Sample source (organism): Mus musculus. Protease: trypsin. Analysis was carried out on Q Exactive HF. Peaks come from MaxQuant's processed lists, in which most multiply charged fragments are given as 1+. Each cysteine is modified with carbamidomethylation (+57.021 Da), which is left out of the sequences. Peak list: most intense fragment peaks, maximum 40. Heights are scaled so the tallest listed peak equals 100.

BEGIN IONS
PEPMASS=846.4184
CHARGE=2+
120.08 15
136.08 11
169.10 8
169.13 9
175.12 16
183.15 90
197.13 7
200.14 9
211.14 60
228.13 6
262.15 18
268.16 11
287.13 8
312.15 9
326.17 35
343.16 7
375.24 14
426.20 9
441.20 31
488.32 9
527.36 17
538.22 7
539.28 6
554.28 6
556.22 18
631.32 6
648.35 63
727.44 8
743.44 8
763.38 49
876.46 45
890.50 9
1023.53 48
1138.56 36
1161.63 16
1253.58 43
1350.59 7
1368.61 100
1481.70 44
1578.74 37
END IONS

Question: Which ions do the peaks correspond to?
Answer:
1368.61: y11+
183.15: a2+
648.35: y5+
211.14: b2+
763.38: y6+
1023.53: y8+
876.46: y7+
1481.70: y12+
1253.58: y10+
1578.74: y13+
1138.56: y9+
326.17: internal PLD
441.20: internal PLDD
556.22: internal PLDDD
262.15: y2+
175.12: y1+
120.08: imm F
375.24: y3+
488.32: y4+
1350.59: y11-H2O+
631.32: y5-NH3+
554.28: b5+

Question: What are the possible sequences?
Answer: LPLDDDFLDCLLSR [99%]

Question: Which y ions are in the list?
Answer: y1, y2, y3, y4, y5, y6, y7, y8, y9, y10, y11, y12 and y13.